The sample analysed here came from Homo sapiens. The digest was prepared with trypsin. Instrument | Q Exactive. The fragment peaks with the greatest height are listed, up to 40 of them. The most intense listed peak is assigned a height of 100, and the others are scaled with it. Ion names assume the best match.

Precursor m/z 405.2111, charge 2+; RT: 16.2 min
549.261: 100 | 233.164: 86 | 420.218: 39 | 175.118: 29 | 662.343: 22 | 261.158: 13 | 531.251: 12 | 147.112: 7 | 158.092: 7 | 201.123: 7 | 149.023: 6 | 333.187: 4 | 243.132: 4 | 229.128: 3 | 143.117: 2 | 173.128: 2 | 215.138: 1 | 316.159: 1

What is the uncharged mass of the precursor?
By the relation M = (m/z − 1.00728) × 2, M is 808.408 Da.

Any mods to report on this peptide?
No, there is none to report.

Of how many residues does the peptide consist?
7 residues in total.

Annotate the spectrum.
147.112 y1+ +K, 662.343 y6+, 261.158 b2+ +FI, 549.261 b5+ +SNS, 531.251 b5-H2O+, 233.164 a2+, 173.128 internal IS-CO, 201.123 internal IS

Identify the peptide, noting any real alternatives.
* FISNSNK	fairly confident

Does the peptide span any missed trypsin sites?
No missed cleavages.

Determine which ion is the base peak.
mz=549.261; ion=b5+; description=the first 5 residues (FISNS), charge 1+